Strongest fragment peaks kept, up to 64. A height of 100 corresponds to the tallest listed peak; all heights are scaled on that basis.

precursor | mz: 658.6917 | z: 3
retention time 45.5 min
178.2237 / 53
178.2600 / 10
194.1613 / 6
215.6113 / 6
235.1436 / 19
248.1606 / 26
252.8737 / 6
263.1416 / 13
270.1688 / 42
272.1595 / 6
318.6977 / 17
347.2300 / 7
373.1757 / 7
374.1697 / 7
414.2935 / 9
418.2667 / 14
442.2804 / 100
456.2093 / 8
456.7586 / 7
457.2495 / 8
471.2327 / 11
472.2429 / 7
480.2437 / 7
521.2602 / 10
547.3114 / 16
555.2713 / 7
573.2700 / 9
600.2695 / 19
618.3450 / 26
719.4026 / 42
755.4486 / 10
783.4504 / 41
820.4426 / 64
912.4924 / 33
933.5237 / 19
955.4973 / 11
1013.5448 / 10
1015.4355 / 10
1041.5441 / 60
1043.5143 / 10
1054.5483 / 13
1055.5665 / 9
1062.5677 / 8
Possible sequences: unidentified

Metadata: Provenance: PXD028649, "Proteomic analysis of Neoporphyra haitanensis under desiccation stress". The sample was obtained from Pyropia haitanensis. The sample: material: thalli; treatment: hydrated (control). The peptides result from digestion with trypsin. Recorded with HCD fragmentation (instrument: Orbitrap Fusion Lumos).